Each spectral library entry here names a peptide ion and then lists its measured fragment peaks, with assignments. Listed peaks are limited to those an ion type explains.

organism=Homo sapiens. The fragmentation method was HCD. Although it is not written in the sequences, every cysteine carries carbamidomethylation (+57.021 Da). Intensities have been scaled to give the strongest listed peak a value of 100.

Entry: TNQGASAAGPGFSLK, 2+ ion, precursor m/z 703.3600
129.102 8 y1-H2O
130.086 5 y1-NH3
147.112 6 y1
198.087 6 b2-H2O
216.098 32 b2
257.124 8 internal-QGA
327.131 11 b3-NH3
344.157 9 b3
347.229 11 y3
384.150 15 b4-NH3
454.203 8 b5-H2O
586.806 44 y13-H2O 2+
648.369 47 y6
705.392 93 y7
776.427 75 y8
847.471 27 y9
934.501 100 y10
1005.543 37 y11
1062.552 71 y12
1190.599 10 y13
Probability correct: 99%

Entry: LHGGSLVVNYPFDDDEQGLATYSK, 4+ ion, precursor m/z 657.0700
120.081 16 F immonium
129.103 19 y1-H2O
136.076 98 Y immonium
147.114 18 y1
214.119 22 internal-VN
217.135 18 internal-PF-CO
234.146 22 y2
245.077 9 internal-DE
245.129 12 internal-PF
251.151 11 b2
360.155 18 internal-PFD
397.210 24 y3
474.240 9 internal-VNYP
475.185 25 internal-PFDD
498.257 48 y4
551.289 12 y5-H2O
565.311 28 b6
569.295 100 y5
590.211 32 internal-PFDDD
664.379 88 b7
682.379 17 y6
739.402 84 y7
763.448 30 b8
793.359 26 y14 2+
793.859 28 y14 2+ 13C
850.433 18 y8-NH3
867.468 10 y8
877.493 43 b9
1040.552 29 b10
Probability correct: 99%